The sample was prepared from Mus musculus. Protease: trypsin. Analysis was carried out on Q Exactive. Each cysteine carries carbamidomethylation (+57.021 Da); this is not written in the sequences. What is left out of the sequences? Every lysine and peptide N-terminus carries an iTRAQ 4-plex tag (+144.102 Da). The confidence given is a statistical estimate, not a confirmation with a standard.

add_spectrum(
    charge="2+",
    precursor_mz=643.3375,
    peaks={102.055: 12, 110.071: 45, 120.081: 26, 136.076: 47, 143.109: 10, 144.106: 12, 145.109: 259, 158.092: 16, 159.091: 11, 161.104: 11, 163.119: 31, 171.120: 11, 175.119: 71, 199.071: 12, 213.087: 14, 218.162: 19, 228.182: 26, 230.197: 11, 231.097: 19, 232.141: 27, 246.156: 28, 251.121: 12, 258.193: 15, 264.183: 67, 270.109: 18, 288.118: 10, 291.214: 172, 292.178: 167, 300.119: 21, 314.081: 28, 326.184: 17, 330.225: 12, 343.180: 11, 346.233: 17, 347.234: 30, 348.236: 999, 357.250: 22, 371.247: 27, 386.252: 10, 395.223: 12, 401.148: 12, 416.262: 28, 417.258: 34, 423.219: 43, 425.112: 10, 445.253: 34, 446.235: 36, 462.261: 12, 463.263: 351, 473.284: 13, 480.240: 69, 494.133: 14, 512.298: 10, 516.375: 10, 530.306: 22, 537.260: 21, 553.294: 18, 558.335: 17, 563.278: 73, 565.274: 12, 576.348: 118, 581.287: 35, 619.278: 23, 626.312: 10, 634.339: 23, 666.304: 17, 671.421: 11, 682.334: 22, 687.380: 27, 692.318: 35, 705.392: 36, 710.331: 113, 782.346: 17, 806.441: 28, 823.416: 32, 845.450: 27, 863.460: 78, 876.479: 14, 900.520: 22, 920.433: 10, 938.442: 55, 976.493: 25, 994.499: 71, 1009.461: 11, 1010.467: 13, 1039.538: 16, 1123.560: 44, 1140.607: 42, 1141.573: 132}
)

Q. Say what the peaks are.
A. {"291.214": "y1 +K", "348.236": "y2 +G", "463.263": "y3 +N[+0.9840]", "576.348": "y4 +L", "705.392": "y5 +E", "806.441": "y6 +T", "863.460": "y7 +G", "994.499": "y8 +M", "292.178": "b1 +F", "423.219": "b2 +M", "480.240": "b3 +G", "581.287": "b4 +T", "710.331": "b5 +E", "823.416": "b6 +L", "938.442": "b7 +N[+0.9840]", "330.225": "y2-H2O", "445.253": "y3-H2O", "446.235": "y3-NH3", "558.335": "y4-H2O", "687.380": "y5-H2O", "845.450": "y7-H2O", "976.493": "y8-H2O", "563.278": "b4-H2O", "692.318": "b5-H2O", "920.433": "b7-H2O", "264.183": "a1", "395.223": "a2", "553.294": "a4", "682.334": "a5", "634.339": "parent-H2O²⁺", "213.087": "internal TE-H2O", "231.097": "internal TE", "270.109": "internal GTE-H2O", "288.118": "internal GTE", "102.055": "imm. E", "120.081": "imm. F", "145.109": "cleaved tag"}

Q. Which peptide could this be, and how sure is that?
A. FMGTELN[+0.9840]GK, probability 0.99

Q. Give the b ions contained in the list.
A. b1, b2, b3, b4, b5, b6 and b7.

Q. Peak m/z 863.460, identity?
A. The m/z 863.460 peak is y7, meaning the last 7 residues (GTELNGK), charge 1+.

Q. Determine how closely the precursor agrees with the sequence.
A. m/z calculated: 643.3387. Resulting error: -1.8 ppm.

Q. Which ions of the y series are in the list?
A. y1, y2, y3, y4, y5, y6, y7 and y8.